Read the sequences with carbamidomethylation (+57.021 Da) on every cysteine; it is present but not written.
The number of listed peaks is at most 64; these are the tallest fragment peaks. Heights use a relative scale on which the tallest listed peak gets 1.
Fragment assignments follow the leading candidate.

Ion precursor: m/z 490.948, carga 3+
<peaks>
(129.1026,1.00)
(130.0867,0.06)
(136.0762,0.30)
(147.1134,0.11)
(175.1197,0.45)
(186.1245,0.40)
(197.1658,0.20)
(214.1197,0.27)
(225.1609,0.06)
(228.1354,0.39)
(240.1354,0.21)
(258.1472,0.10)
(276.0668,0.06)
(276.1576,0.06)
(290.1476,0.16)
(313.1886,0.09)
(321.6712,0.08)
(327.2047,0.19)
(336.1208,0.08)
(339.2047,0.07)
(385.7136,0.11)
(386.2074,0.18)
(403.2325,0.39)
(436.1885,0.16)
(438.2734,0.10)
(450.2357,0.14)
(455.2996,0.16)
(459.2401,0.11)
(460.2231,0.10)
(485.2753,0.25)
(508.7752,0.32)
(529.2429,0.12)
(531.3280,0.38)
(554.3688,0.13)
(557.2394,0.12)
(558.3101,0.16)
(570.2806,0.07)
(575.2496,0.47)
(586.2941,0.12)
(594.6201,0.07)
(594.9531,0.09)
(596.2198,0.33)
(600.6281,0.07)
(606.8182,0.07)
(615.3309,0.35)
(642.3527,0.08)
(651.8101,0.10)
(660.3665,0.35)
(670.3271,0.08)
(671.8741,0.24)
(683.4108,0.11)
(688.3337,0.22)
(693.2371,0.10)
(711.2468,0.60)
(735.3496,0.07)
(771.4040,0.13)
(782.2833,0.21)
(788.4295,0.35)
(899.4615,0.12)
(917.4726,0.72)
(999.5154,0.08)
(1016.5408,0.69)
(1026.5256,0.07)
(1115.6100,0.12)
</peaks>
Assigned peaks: 175.12 (y1 +R); 290.15 (y2 +D); 403.23 (y3 +I); 531.33 (y4 +K); 660.37 (y5 +E); 788.43 (y6 +Q); 917.47 (y7 +E); 459.24 (y7^2+); 1016.54 (y8 +V); 508.78 (y8^2+); 1115.61 (y9 +V); 558.31 (y9^2+); 615.33 (y10^2+ +N); 671.87 (y11^2+ +L); 455.30 (b4); 554.37 (b5 +V); 683.41 (b6 +E); 386.21 (y3-NH3); 771.40 (y6-NH3); 385.71 (y6-H2O^2+); 899.46 (y7-H2O); 450.24 (y7-H2O^2+); 999.52 (y8-NH3); 606.82 (y10-NH3^2+); 225.16 (b2-NH3); 339.20 (b3-NH3); 438.27 (b4-NH3); 485.28 (parent-NH3^3+); 186.12 (internal NV-CO); 214.12 (internal NV); 228.14 (internal LN); 240.14 (internal EK-H2O); 258.15 (internal EK); 313.19 (internal NVV); 327.20 (internal LNV)
ID: KLNVVEQEKIDR
Probability correct: 99%
Mods: none
Calculated monoisotopic mass: 1469.8202 Da
Bonds covered: 11 of 11
Neutral mass: 1469.822 Da
Order taken from the database: none

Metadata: Taxonomy: Zalophus californianus. Recorded for this sample: material: cerebrospinal fluid; setting: stranded animals in rehabilitation, collected post-mortem. Cleavage enzyme: trypsin. Note that the instrument was Orbitrap Fusion Lumos.